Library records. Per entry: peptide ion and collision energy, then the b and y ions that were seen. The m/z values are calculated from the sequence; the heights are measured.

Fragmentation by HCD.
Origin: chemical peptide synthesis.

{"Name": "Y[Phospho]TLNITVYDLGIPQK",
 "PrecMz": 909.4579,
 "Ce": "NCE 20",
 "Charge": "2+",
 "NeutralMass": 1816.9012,
 "m_z": [372.22,485.31,542.33,572.21,655.41,685.30,770.44,885.41,933.50,1032.57,1133.62,1246.70,1276.59,1333.61,1360.75,1446.69],
 "I": [1.00,0.05,0.06,0.19,0.04,0.42,0.12,0.08,0.55,0.26,0.83,0.14,0.06,0.06,0.15,0.29],
 "label": ["y_3","y_4","y_5","b_4","y_6","b_5","y_7","b_7","y_8","y_9","y_10","y_11","b_10","b_11","y_12","b_12"]}

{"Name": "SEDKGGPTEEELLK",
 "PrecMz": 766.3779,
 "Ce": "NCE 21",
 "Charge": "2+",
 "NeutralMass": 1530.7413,
 "m_z": [147.11,217.08,260.20,332.11,373.28,460.20,502.32,517.23,574.25,580.24,600.83,631.37,636.78,658.34,693.33,901.39,958.51,1015.53,1030.43,1072.55,1159.47,1272.56,1385.64],
 "I": [0.16,0.02,0.10,0.03,0.07,0.17,0.07,0.09,0.10,0.04,0.38,0.10,0.07,1.00,0.03,0.08,0.15,0.19,0.07,0.64,0.07,0.14,0.16],
 "label": ["y_1","b_2","y_2","b_3","y_3","b_4","y_4","b_5","b_6","b_11^2+","y_11^2+","y_5","b_12^2+","y_12^2+","b_13^2+","b_9","y_8","y_9","b_10","y_10","b_11","b_12","b_13"]}

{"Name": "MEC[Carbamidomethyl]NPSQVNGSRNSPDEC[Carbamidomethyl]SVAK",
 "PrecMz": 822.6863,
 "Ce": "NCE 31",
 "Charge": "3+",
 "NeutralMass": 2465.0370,
 "m_z": [147.11,218.15,261.09,317.22,404.25,421.12,535.16,564.28,675.31,693.32,703.82,760.84,808.35,810.38,874.41,905.40,917.92,966.45,992.44,1023.47,1103.48,1168.01,1406.63,1520.68],
 "I": [0.08,0.17,0.30,0.02,0.04,0.18,0.04,0.05,0.03,0.10,0.07,0.14,0.04,0.19,0.10,0.06,0.13,1.00,0.03,0.21,0.22,0.04,0.02,0.04],
 "label": ["y_1","y_2","b_2","y_3","y_4","b_3","b_4","y_5","y_12^2+","y_6","y_13^2+","y_14^2+","y_7","y_15^2+","y_16^2+","y_8","y_17^2+","y_18^2+","y_9","y_19^2+","y_20^2+","y_21^2+","y_13","y_14"]}

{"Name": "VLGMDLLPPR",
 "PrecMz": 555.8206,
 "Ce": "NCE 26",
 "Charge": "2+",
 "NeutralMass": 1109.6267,
 "m_z": [213.16,270.18,369.22,482.31,506.29,595.39,629.33,710.42,742.42,841.46,898.48,1011.57],
 "I": [0.27,0.08,0.75,0.21,0.05,0.15,0.05,0.30,0.06,0.05,1.00,0.08],
 "label": ["b_2","b_3","y_3","y_4","y_9^2+","y_5","b_6","y_6","b_7","y_7","y_8","y_9"]}

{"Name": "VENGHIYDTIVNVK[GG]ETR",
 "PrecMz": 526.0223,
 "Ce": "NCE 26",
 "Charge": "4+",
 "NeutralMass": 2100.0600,
 "m_z": [175.12,229.12,276.17,324.18,325.67,373.71,405.21,430.73,464.71,480.27,515.24,536.81,537.24,567.97,571.78,586.98,621.31,624.99,644.85,647.35,650.33,668.00,678.33,726.38,746.42,782.92,860.46,928.42,959.53,1029.46,1142.55],
 "I": [0.10,0.51,0.28,0.18,0.03,0.33,0.57,0.34,0.06,0.32,0.23,0.03,0.11,0.04,0.20,0.18,0.11,0.79,0.12,1.00,0.08,0.93,0.17,0.15,0.36,0.06,0.84,0.06,0.30,0.32,0.24],
 "label": ["y_1","b_2","y_2","y_4^2+","b_6^2+","y_5^2+","y_3","y_6^2+","b_8^2+","y_7^2+","b_9^2+","y_8^2+","b_5","y_13^3+","b_10^2+","y_14^3+","b_11^2+","y_15^3+","y_10^2+","y_4","b_6","y_16^3+","b_12^2+","y_11^2+","y_5","y_12^2+","y_6","b_8","y_7","b_9","b_10"]}

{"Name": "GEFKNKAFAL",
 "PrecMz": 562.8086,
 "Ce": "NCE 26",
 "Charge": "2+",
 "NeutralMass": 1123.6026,
 "m_z": [132.10,187.07,203.14,334.14,350.21,388.21,396.24,421.24,461.74,462.23,469.78,497.26,534.30,549.34,576.28,663.38,704.37,775.41,791.48,922.48,938.55,993.52],
 "I": [0.13,0.44,0.39,0.09,0.10,0.05,0.08,0.02,0.30,0.15,1.00,0.49,0.05,0.07,0.06,0.37,0.11,0.27,0.27,0.29,0.17,0.09],
 "label": ["y_1","b_2","y_2","b_3","y_3","b_7^2+","y_7^2+","y_4","b_8^2+","b_4","y_8^2+","b_9^2+","y_9^2+","y_5","b_5","y_6","b_6","b_7","y_7","b_8","y_8","b_9"]}

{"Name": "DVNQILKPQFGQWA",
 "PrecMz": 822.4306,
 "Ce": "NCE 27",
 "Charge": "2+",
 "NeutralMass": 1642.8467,
 "m_z": [215.10,276.13,329.15,457.20,570.29,608.28,620.84,683.37,777.91,833.39,961.49,1036.58,1074.57,1183.65,1187.66,1368.73],
 "I": [0.30,1.00,0.13,0.90,0.97,0.17,0.10,0.47,0.27,0.80,0.60,0.17,0.70,0.13,0.23,0.57],
 "label": ["b_2","y_2","b_3","b_4","b_5","y_5","b_11^2+","b_6","b_13^2+","y_7","y_8","b_9","y_9","b_10","y_10","b_12"]}

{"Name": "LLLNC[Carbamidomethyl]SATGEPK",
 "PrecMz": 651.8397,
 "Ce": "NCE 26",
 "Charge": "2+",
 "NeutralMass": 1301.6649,
 "m_z": [147.11,227.18,244.17,340.26,373.21,425.19,430.23,454.30,482.21,531.28,538.76,595.30,602.31,614.33,689.35,772.40,849.38,963.42,1076.50,1189.59],
 "I": [0.03,0.97,0.49,0.15,0.03,0.04,0.13,0.09,0.13,0.15,0.48,0.15,0.16,0.04,0.35,0.01,0.52,1.00,0.96,0.06],
 "label": ["y_1","b_2","y_2","b_3","y_3","y_8^2+","y_4","b_4","y_9^2+","y_5","y_10^2+","y_11^2+","y_6","b_5","y_7","b_7","y_8","y_9","y_10","y_11"]}

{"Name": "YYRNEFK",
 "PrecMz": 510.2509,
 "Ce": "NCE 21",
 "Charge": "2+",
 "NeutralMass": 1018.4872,
 "m_z": [147.11,294.18,299.14,327.13,363.66,428.72,437.20,483.24,537.27,597.28,693.37,726.32,856.43,873.39],
 "I": [0.21,0.87,0.04,0.02,0.02,0.03,0.03,0.03,0.02,0.01,0.05,1.00,0.02,0.38],
 "label": ["y_1","y_2","b_4^2+","b_2","b_5^2+","y_6^2+","b_6^2+","b_3","y_4","b_4","y_5","b_5","y_6","b_6"]}

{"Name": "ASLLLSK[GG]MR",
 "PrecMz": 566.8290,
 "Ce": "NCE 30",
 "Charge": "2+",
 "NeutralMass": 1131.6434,
 "m_z": [159.08,175.12,272.16,306.16,374.71,385.24,431.25,487.79,498.33,531.31,548.30,635.33,748.41,861.50,974.58],
 "I": [0.04,0.09,0.19,0.09,0.02,0.16,0.05,0.02,0.03,0.01,0.13,0.78,1.00,0.45,0.07],
 "label": ["b_2","y_1","b_3","y_2","y_5^2+","b_4","y_6^2+","y_7^2+","b_5","y_8^2+","y_3","y_4","y_5","y_6","y_7"]}